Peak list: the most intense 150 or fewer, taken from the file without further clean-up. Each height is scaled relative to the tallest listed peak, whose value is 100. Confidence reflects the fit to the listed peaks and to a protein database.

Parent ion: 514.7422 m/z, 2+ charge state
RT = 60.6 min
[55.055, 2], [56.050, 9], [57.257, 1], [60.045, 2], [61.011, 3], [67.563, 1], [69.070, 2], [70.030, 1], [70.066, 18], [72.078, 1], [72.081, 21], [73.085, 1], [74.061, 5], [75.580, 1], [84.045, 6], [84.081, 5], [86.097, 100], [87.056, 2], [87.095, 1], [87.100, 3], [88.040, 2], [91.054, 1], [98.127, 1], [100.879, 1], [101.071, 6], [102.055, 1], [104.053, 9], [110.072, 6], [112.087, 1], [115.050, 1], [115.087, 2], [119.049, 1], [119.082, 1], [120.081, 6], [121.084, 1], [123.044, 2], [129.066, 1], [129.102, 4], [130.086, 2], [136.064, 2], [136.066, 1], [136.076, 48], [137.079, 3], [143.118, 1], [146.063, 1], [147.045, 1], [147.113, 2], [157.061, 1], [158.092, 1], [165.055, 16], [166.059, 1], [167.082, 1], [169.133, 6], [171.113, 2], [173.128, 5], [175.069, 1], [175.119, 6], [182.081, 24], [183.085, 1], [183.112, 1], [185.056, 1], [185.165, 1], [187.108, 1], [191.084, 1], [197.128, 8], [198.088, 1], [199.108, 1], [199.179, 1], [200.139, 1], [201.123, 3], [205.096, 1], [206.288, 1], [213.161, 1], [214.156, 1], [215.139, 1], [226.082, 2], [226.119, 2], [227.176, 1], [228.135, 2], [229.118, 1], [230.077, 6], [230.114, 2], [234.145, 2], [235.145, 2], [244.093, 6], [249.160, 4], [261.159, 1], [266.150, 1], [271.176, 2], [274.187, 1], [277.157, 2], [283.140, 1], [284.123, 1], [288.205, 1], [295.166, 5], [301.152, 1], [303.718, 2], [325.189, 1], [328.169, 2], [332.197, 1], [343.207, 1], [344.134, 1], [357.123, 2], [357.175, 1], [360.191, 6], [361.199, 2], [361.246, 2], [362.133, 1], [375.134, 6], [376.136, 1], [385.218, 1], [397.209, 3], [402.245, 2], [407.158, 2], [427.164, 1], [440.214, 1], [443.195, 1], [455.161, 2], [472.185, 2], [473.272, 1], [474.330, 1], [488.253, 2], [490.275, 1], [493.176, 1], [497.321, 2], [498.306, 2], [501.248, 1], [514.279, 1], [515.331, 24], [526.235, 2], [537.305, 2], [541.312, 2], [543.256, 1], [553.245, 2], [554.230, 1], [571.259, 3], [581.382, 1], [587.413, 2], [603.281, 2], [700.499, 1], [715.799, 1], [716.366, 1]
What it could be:
1) QDMPVYLY - likely
Measured neutral mass: 1027.470 Da
Identified fragments: imm(L/I) 86.097, imm(Y) 136.076, y1 182.081, imm(V) 72.081, imm(P) 70.066, imm(M) 104.053, int(PV) 197.128, b3 375.134, int(PVY) 360.191, imm(Q-NH3) 84.045, int(PV-CO) 169.133, a1 101.071, b2 244.093, y2 295.166, imm(L/I) isotope 87.100, b5 571.259, imm(Y) isotope 137.079, int(MPV) 328.169, b3-H2O 357.123, b4-NH3 455.161, y2-H2O 277.157, b5-H2O 553.245, imm(D) 88.040, b4 472.185, b2-H2O 226.082, imm(V) isotope 73.085, b5-NH3 554.230, b3 isotope 376.136, y1 isotope 183.085, int(DMPV) 443.195

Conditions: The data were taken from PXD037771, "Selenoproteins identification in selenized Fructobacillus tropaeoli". Organism(s): Fructobacillus tropaeoli. The study examines how the lactic acid bacterium Fructobacillus tropaeoli CRL 2034 makes selenoproteins. Cells were grown with 0 or 5 ppm selenium, and their cell-free extracts were separated by size-exclusion chromatography with selenium detection by ICP-MS. The main selenium peak was then digested and analysed by shotgun proteomics. The sample: strain: CRL 2034; material: cell-free extract; medium: MRSf; time: 24 h growth; extract: size-exclusion chromatography selenium peak fraction, trypsin digest. The enzyme used for digestion was trypsin. Precursors were fragmented using HCD; instrument: Q Exactive HF.